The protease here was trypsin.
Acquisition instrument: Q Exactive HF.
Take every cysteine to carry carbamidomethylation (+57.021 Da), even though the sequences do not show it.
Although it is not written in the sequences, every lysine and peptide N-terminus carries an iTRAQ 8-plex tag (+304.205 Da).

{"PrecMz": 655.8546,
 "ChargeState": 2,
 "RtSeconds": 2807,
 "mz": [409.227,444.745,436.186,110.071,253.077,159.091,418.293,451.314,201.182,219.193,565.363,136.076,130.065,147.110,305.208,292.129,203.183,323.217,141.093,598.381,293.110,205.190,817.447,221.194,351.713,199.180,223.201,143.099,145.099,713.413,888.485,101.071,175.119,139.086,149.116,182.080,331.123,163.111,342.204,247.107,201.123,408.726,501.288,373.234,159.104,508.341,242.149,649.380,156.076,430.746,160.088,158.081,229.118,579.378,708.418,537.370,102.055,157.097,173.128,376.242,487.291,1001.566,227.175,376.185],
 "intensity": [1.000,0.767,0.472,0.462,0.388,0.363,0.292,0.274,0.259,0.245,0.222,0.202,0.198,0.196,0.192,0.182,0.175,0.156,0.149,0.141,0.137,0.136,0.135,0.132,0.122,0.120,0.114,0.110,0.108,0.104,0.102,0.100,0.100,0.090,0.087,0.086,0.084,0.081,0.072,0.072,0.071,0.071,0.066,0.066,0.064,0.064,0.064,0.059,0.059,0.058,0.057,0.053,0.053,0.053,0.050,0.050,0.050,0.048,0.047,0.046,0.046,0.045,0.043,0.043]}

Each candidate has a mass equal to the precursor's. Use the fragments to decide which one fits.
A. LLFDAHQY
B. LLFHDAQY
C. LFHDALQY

Chosen: C (LFHDALQY). Per candidate, the matched b and y ions number 4 for A, 4 for B and 9 for C.

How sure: fairly confident, 95%
Peak annotations:
  409.227 b4²⁺
  444.745 b5²⁺
  110.071 Imm-H
  418.293 b1
  565.363 b2
  136.076 Imm-Y
  292.129 y2-H2O
  293.110 y2-NH3
  817.447 b4
  888.485 b5
  101.071 Imm-Q
  182.080 y1
  501.288 b6²⁺
  537.370 a2
  1001.566 b6